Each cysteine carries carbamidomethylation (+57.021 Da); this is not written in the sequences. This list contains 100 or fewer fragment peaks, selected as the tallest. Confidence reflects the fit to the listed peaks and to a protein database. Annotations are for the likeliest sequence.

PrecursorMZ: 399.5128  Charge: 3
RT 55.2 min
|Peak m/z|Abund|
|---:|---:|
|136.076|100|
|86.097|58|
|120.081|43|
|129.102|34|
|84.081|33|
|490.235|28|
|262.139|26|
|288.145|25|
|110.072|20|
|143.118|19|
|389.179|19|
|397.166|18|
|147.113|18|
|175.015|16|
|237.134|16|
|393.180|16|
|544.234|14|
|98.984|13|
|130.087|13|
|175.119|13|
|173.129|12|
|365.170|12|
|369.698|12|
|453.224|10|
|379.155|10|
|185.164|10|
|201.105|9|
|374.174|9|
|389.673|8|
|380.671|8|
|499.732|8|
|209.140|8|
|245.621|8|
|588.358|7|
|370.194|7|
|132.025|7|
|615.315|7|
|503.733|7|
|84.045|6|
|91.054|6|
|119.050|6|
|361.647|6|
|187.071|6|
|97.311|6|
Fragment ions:
y1 +K 147.113
y2 +D 262.139
y3 +M 393.180
y4 +P 490.235
y4^2 245.621
b2 +HV 237.134
b3 +C 397.166
b4 +F 544.234
y1-H2O 129.102
y1-NH3 130.087
b3-H2O 379.155
a2 209.140
imm. K-NH3 84.081
imm. H 110.072
imm. F 120.081
imm. Y 136.076
Matches:
  HVCFYPMDK, probability 0.99
Modifications: only the fixed ones
Chemical formula: C54H77N13O14S2
Error: +0.9 ppm
Backbone bonds with an ion: 7 of 8
Protein's organism: Bacillus atrophaeus
Neutral mass: 1195.517 Da

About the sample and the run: The sample was taken from Bacillus atrophaeus ATCC 9372. The sample: strain: ATCC 9372; material: spores; extract: SDS-PAGE single band, trypsin digest. Proteolytic enzyme: trypsin. Mass spectrometer used: Q Exactive HF.